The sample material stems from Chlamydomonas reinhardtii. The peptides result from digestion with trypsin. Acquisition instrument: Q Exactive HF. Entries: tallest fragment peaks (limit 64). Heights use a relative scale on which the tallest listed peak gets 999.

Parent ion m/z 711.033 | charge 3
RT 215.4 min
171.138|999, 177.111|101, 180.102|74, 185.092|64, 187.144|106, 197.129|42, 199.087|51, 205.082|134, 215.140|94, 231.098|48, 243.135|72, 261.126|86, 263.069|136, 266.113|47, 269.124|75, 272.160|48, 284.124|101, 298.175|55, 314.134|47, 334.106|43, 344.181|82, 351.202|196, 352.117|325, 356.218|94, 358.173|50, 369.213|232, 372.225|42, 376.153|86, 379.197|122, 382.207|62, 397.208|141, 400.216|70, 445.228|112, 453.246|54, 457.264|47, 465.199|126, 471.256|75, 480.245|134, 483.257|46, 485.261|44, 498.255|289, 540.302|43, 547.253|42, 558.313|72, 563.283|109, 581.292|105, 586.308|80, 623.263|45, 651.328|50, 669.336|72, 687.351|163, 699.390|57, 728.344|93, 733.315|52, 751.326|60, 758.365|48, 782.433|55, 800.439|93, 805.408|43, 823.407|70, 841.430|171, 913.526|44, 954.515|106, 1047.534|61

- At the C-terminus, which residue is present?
  That is alanine (A).

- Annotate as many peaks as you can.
  y2 205.082, y3 352.117, y4 465.199, y6 623.263, y8 751.326, b3 284.124, b4 397.208, b5 498.255, b7 728.344, b8 841.430, b9 954.515, y3-H2O 334.106, y8-H2O 733.315, y9-CH4SO 758.365, b3-H2O 266.113, b4-H2O 379.197, b5-H2O 480.245, b6-H2O 581.292, b8-H2O 823.407, a4 369.213, SAL internal 272.160, TEL internal 344.181, ELI internal 356.218, LM(+15.99)D internal 376.153, ITTE internal 445.228, TELI internal 457.264, ELIE internal 485.261

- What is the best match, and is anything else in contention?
  (-17.03)-QATITTELIEIIAGASALM(+15.99)DA
Estimated confidence: 0.99